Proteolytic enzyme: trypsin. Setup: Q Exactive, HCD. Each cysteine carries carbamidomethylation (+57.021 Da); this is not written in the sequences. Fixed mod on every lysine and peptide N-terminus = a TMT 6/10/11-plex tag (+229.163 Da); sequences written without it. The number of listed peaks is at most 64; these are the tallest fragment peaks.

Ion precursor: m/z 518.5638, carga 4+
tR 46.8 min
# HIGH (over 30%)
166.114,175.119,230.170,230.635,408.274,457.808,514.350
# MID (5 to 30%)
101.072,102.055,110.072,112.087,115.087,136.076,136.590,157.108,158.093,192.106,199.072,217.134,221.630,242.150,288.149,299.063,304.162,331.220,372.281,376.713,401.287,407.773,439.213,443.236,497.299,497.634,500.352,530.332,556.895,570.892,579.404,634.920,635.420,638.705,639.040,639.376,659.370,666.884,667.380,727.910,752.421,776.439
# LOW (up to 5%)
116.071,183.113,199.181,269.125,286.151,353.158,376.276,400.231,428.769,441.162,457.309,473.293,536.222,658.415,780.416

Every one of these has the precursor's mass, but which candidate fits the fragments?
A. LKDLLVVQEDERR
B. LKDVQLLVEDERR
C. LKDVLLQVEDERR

C, namely LKDVLLQVEDERR. b and y ion matches: 7 for A, 8 for B and 10 for C.

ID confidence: 99%
Peak assignments:
101.072: immonium Q
102.055: immonium E
112.087: immonium R-NH3
157.108: y(1)-H2O
158.093: y(1)-NH3
166.114: y(2) 2+
175.119: y(1)
221.630: y(3)-H2O 2+
230.170: tag ion
230.635: y(3) 2+
242.150: internal-LQ
286.151: internal-ER
288.149: y(4) 2+
331.220: y(2)
408.274: b(3) 2+
443.236: y(3)-NH3
457.808: b(4) 2+
473.293: internal-KD
514.350: b(5) 2+
570.892: b(6) 2+
634.920: b(7) 2+
635.420: b(7) 2+ M+1